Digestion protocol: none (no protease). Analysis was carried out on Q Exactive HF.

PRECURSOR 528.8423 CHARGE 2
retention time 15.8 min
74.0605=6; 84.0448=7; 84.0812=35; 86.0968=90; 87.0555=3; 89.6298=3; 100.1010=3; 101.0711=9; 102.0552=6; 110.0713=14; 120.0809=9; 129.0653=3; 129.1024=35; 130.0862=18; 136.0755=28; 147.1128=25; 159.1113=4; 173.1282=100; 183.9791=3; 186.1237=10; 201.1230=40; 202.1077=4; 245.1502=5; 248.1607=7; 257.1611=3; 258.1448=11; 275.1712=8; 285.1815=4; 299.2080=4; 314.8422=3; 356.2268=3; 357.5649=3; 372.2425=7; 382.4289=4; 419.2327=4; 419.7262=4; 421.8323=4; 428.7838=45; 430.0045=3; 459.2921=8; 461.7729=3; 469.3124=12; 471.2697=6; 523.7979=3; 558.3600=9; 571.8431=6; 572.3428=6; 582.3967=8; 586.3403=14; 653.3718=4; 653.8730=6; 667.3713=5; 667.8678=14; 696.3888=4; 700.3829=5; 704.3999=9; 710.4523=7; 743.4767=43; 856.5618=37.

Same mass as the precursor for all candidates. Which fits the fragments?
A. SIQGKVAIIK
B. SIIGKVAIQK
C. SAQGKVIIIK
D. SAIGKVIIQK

The answer is SIIGKVAIQK, option B.

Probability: 98%
Ions assigned:
- imm Q-NH3, 84.04
- imm K-NH3, 84.08
- imm L/I, 86.10
- imm Q, 101.07
- y1-H2O, 129.10
- y1-NH3, 130.09
- y1, 147.11
- a2, 173.13
- GK internal, 186.12
- b2, 201.12
- y2-H2O, 257.16
- y2-NH3, 258.14
- y2, 275.17
- IGK internal, 299.21
- GKVA internal, 356.23
- y7 2+, 372.24
- y8 2+, 428.78
- y4, 459.29
- y5, 558.36
- y7, 743.48
- y8, 856.56